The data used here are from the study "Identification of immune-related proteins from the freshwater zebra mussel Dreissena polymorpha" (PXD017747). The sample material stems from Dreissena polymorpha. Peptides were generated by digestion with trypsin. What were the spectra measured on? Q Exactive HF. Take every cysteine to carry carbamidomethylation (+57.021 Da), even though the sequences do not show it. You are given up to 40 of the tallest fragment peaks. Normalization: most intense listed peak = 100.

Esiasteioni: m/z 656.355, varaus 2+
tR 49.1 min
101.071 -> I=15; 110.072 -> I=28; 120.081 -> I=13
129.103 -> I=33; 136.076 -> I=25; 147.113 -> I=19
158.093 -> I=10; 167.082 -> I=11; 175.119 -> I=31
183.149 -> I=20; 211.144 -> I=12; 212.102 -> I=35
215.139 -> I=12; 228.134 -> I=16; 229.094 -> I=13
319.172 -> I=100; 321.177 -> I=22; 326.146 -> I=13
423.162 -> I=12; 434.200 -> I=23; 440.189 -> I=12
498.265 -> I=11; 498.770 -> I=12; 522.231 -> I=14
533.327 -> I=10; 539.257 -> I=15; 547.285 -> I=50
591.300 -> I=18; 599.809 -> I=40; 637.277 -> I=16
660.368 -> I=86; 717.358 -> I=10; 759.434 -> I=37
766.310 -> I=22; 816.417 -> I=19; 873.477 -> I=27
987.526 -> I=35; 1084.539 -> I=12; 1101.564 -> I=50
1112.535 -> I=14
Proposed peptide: LPNNNVILDGSR
Match probability: 99%
Not ruled out: none in contention
PTMs: none; Elemental formula: C55H94N18O19; Theoretical neutral mass: 1310.6943 Da; Share of listed intensity explained: 66%; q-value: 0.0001; Neutral mass: 1310.695 Da; Order not shown by the fragments: G10-S11
Fragment assignments: {"y1-NH3": 158.093, "y1": 175.119, "a2": 183.149, "b2": 211.144, "int. PN": 212.102, "int. NN": 229.094, "y3": 319.172, "int. PNN": 326.146, "y4": 434.200, "int. PNNN": 440.189, "int. PNNNV": 539.257, "y5": 547.285, "y11-NH3^2": 591.300, "y11^2": 599.809, "y6": 660.368, "y7": 759.434, "y8": 873.477, "y9": 987.526, "y10-NH3": 1084.539, "y10": 1101.564}